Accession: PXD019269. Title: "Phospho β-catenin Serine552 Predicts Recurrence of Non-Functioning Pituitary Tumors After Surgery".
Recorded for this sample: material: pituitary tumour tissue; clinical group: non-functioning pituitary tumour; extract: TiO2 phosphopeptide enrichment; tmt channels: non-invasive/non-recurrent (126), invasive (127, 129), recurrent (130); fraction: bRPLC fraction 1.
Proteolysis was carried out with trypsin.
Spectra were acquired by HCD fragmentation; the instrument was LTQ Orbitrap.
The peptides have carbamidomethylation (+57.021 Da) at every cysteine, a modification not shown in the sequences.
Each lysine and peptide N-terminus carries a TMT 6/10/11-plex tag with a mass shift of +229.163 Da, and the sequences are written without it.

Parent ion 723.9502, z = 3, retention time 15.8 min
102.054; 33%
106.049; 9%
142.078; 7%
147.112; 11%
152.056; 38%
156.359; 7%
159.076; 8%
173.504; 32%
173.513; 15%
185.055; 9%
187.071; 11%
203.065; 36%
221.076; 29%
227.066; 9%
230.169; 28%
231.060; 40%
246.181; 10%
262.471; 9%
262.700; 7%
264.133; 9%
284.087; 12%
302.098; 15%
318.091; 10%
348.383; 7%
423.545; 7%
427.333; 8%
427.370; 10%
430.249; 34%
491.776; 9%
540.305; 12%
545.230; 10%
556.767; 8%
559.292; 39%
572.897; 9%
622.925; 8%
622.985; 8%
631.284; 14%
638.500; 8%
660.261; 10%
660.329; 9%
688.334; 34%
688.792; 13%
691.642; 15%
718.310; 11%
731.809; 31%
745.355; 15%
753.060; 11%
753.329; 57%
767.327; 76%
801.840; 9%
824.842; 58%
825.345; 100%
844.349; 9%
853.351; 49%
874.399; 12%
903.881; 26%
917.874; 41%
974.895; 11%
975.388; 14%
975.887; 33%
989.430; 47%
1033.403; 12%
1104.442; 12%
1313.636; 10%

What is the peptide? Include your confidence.
EAEEGEDDRDSAN[Deamidated]GEDDS
Posterior probability: 0.99
Next best: none found

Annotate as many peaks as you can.
y1 (106.049) | y2 (221.076) | b2 (430.249) | b3 (559.292) | b4 (688.334) | b5 (745.355) | b6 (874.399) | b7 (989.430) | b8 (1104.442) | b11(2+) (731.809) | b12(2+) (767.327) | b13(2+) (824.842) | b14(2+) (853.351) | b15(2+) (917.874) | b16(2+) (975.388) | y2-H2O (203.065) | y3-H2O (318.091) | b14-H2O(2+) (844.349) | internal SA (159.076) | internal EG (187.071) | internal DD (231.060) | internal GED-H2O (284.087) | internal GED (302.098) | E immonium (102.054) | cleaved tag (230.169) | b13(2+) 13C (825.345) | b16(2+) 13C (975.887)